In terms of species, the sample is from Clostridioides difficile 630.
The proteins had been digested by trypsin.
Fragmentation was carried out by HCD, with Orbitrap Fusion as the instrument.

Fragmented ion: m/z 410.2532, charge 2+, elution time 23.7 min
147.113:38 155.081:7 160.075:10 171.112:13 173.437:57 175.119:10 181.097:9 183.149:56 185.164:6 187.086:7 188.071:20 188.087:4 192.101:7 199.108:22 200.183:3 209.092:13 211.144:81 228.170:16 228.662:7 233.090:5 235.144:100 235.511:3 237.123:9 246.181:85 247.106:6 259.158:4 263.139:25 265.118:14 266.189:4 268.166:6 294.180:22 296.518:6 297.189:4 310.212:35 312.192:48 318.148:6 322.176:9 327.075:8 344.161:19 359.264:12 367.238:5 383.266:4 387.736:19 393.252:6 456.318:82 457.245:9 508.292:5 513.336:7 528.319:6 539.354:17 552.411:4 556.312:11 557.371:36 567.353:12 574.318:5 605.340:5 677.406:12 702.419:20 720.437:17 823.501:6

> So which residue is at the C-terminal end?
K = lysine.

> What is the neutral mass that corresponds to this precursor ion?
Taking the proton mass 1.00728 off the m/z and then multiplying by 2 gives 818.492 Da.

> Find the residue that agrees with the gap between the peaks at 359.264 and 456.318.
Peak-to-peak difference 97.054; matches proline (P), residue mass 97.053.

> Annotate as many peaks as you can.
y1 at 147.113, internal-TP-CO at 171.112, internal-TP-H2O at 181.097, internal-PI-CO at 183.149, internal-TP at 199.108, internal-PI at 211.144, y2-H2O at 228.170, y4(2+) at 228.662, a2 at 235.144, internal-YT-CO at 237.123, y2 at 246.181, internal-YT-H2O at 247.106, b2 at 263.139, internal-YT at 265.118, internal-TPI-H2O at 294.180, internal-PIV at 310.212, internal-TPI at 312.192, y3 at 359.264, y4 at 456.318, y5-H2O at 539.354, b5-H2O at 556.312, y5 at 557.371, b5 at 574.318, y6-H2O at 702.419, y6 at 720.437

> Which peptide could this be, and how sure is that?
1. VYTPIVK [high]

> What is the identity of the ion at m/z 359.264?
m/z 359.264 is due to y3, that is, the last 3 residues (IVK), charge 1+.